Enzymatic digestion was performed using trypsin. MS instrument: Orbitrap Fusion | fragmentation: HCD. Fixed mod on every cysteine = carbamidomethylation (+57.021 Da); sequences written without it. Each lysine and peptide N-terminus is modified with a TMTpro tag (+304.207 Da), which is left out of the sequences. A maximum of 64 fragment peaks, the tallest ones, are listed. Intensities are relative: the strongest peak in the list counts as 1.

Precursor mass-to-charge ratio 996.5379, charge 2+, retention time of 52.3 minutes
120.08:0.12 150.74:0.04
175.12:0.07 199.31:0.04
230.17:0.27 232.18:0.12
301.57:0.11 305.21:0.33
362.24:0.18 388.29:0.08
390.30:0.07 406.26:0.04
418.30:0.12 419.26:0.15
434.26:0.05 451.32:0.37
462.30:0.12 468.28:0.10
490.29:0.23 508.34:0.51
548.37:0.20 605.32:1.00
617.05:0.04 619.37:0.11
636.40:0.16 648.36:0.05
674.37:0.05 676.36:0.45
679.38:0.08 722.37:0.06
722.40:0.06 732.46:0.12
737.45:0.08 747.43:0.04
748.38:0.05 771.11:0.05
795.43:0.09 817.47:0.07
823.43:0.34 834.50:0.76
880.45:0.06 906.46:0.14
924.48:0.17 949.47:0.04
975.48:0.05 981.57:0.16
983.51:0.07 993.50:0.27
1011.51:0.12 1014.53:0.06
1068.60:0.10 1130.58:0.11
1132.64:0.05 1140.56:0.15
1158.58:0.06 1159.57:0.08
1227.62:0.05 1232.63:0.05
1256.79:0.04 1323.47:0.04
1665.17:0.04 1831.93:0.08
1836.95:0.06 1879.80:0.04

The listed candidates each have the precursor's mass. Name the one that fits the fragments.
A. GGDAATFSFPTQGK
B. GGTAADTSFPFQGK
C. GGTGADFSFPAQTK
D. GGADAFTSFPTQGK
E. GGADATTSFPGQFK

D. Looking at matched b and y ions, we get 14 for A, 5 for B, 4 for C, 16 for D and 6 for E.

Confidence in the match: 0.99
Peak assignments:
y1: 451.32
y2: 508.34
y3: 636.40
y4: 737.45
y5: 834.50
y6: 981.57
y7: 1068.60
b1: 362.24
b2: 419.26
b3: 490.29
b4: 605.32
b5: 676.36
b6: 823.43
b7: 924.48
b8: 1011.51
b9: 1158.58
y3-NH3: 619.37
y5-NH3: 817.47
b7-H2O: 906.46
b8-H2O: 993.50
b9-H2O: 1140.56
a3: 462.30
a5: 648.36
a6: 795.43
a8: 983.51
a9: 1130.58
imm F: 120.08
tag ion: 305.21
b9 isotope: 1159.57